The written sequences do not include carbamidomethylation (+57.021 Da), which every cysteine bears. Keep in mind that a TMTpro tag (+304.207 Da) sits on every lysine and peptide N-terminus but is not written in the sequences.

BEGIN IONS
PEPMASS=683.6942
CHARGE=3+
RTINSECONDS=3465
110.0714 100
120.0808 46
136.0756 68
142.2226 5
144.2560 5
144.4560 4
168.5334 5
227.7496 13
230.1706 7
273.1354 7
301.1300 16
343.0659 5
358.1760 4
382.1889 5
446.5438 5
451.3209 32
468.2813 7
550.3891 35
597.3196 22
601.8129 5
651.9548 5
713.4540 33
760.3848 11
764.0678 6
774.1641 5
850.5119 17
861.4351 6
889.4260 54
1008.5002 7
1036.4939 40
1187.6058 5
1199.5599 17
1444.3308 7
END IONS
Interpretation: YEYEFYHYVK, very high
Molecular formula: C88[13C]14H139N15[15N]4O25
Calculated mass: 2048.0541 Da
Precursor mass error: +3.3 ppm
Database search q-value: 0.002
Protein's organism: Homo sapiens
Residues whose order the peaks leave open: none
Ion assignments:
immonium H 110.0714
immonium Y 136.0756
b4 889.4260
immonium F 120.0808
b5 1036.4939
y2 550.3891
y3 713.4540
y1 451.3209
b2 597.3196
y4 850.5119
b6 1199.5599
YH internal 301.1300
b3 760.3848
a5 1008.5002
b1 468.2813
YH-CO internal 273.1354
a4 861.4351

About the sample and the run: Sample organism: Homo sapiens. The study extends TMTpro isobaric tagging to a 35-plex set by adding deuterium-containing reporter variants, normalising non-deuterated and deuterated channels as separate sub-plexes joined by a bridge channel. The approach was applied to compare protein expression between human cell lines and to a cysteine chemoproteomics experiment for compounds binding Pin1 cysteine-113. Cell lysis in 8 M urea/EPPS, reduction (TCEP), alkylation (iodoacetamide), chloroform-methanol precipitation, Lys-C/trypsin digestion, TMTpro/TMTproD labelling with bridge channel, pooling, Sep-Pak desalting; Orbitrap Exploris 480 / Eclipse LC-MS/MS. Recorded for this sample: material: cells. Protease for the digest: trypsin. Precursors were fragmented using HCD.